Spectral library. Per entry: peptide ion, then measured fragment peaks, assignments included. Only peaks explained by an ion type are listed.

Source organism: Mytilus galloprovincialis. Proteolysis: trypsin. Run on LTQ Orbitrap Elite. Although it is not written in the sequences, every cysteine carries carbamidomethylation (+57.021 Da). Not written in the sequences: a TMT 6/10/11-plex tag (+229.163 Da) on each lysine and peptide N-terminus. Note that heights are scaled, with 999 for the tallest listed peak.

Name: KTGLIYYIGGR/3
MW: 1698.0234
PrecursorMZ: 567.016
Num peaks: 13
136.08 999 Imm-Y
158.09 205 y1-17
175.12 317 y1
215.11 112 y2-17
230.17 927 cleaved tag
272.14 261 y3-17
289.16 201 y3
402.25 174 y4
559.44 88 a1
728.37 395 y6
841.46 168 y7
1011.56 161 y9
1112.61 200 y10
Chance of being right: 0.99

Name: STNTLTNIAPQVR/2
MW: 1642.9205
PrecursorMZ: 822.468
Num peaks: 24
158.09 127 y1-17
175.12 775 y1
230.17 999 cleaved tag
289.21 266 a1
317.20 339 b1
325.19 129 internal PQV
390.26 173 a2
418.25 179 b2
482.27 544 y4-17
499.30 445 y4
532.29 363 b3
553.31 191 y5-17
570.34 421 y5
605.35 174 a4
633.34 947 b4
683.42 153 y6
746.43 296 b5
847.48 375 b6
898.51 462 y8
933.52 249 a7
961.51 881 b7
1011.60 280 y9
1226.69 182 y11
1327.73 438 y12
Chance of being right: 0.99